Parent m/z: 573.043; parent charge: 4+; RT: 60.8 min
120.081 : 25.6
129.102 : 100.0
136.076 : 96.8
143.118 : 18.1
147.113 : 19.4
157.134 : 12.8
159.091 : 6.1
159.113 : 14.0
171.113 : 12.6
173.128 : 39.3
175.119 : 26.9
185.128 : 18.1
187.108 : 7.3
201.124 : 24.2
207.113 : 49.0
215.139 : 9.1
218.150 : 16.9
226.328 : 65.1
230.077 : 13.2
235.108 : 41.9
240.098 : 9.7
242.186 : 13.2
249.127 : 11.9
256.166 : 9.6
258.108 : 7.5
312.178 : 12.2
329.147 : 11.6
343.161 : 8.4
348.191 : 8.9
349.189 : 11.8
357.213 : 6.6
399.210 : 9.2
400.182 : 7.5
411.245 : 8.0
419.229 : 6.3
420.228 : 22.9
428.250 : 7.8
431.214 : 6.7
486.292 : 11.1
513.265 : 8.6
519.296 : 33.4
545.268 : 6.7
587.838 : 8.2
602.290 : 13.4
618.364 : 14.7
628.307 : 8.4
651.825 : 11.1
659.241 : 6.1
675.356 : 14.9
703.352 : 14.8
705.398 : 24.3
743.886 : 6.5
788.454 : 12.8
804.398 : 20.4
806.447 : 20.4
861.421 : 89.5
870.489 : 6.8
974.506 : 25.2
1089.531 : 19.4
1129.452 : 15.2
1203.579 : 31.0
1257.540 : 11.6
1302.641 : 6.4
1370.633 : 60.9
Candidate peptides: {"IKVENQHDYQDITSVVAMAK": "confident, 99%"}
PTMs: none
Elemental formula: C99H161N27O33S
Intensity explained: 38%
Cleavages seen: 11 of 19
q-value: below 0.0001
From protein: Synapsin-3 (Syn3, O70441)
Protein positions: 258-277
Organism: Rattus norvegicus
Matched peaks:
147.113,y1 +K
218.150,y2 +A
349.189,y3 +M
420.228,y4 +A
519.296,y5 +V
618.364,y6 +V
705.398,y7 +S
806.447,y8 +T
242.186,b2 +IK
628.307,b10(2+)
1370.633,b11 +D
129.102,y1-H2O
201.124,y2-NH3
348.191,b6-NH3(2+)
343.161,internal VEN
357.213,internal KVE
136.076,immonium Y

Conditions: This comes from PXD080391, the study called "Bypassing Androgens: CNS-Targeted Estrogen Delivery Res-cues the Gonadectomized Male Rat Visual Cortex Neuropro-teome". Sample from Rattus norvegicus. Sample details: strain: Brown Norway; material: visual cortex; treatment: orchiectomy. Proteins were digested with trypsin. Analysis was carried out on Orbitrap Exploris 480.